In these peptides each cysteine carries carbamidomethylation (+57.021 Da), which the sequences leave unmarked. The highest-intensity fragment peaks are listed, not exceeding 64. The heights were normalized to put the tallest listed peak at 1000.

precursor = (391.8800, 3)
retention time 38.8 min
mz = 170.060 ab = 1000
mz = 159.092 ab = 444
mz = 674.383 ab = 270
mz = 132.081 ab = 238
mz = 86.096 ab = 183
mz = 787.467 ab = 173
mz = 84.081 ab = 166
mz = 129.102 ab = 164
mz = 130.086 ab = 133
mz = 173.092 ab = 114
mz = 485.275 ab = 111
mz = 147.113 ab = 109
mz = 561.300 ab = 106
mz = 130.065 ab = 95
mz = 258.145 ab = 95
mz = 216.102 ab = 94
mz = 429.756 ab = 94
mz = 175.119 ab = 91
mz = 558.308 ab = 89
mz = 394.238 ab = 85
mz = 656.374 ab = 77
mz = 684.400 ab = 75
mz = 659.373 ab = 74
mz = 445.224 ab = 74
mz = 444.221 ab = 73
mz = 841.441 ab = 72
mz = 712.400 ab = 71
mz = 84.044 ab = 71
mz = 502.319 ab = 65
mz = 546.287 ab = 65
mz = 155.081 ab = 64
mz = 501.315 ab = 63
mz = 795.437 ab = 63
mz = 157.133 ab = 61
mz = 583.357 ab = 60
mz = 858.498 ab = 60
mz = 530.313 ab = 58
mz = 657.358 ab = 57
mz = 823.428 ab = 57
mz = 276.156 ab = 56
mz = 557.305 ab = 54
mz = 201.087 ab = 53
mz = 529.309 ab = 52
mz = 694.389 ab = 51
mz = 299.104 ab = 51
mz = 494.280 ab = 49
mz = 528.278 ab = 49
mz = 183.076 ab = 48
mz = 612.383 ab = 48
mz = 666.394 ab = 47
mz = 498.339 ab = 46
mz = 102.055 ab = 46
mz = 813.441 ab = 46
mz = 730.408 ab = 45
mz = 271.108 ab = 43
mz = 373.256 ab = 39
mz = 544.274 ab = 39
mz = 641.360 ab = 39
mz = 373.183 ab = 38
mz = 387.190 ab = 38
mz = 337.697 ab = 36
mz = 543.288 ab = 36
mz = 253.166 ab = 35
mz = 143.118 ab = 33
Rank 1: WEALLREEK
Probability: 99%
Matched intensity: 44% | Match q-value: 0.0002 | Protein match: Rhodanese-like domain-containing protein 11 (KIW84_053472, A0A9D4WSS5) | Protein positions: 77-85 | Species: Pisum sativum | Neutral mass: 1172.618 Da | Order not shown by the fragments: R6-E7
Assigned peaks: 84.044 (imm. E-H2O); 84.081 (imm. K-NH3); 86.096 (imm. L/I); 102.055 (imm. E); 129.102 (y(1)-H2O); 130.086 (y(1)-NH3); 147.113 (y(1)); 159.092 (imm. W); 258.145 (y(2)-H2O); 276.156 (y(2)); 337.697 (y(5)²⁺); 387.190 (y(3)-H2O); 394.238 (y(6)²⁺); 429.756 (y(7)²⁺); 485.275 (y(8)-H2O²⁺); 494.280 (y(8)²⁺); 528.278 (internal LREE); 543.288 (y(4)-H2O); 544.274 (y(4)-NH3); 561.300 (y(4)); 656.374 (y(5)-H2O); 657.358 (y(5)-NH3); 674.383 (y(5)); 787.467 (y(6)); 858.498 (y(7))

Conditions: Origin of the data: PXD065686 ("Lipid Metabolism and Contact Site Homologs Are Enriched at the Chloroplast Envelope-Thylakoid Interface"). The biological source of the sample is Lathyrus oleraceus. Sample conditions: material: chloroplast membrane fraction; extract: sucrose gradient membrane fraction, in-gel tryptic digest. The digest was prepared with trypsin. The measurements were made on Orbitrap Eclipse.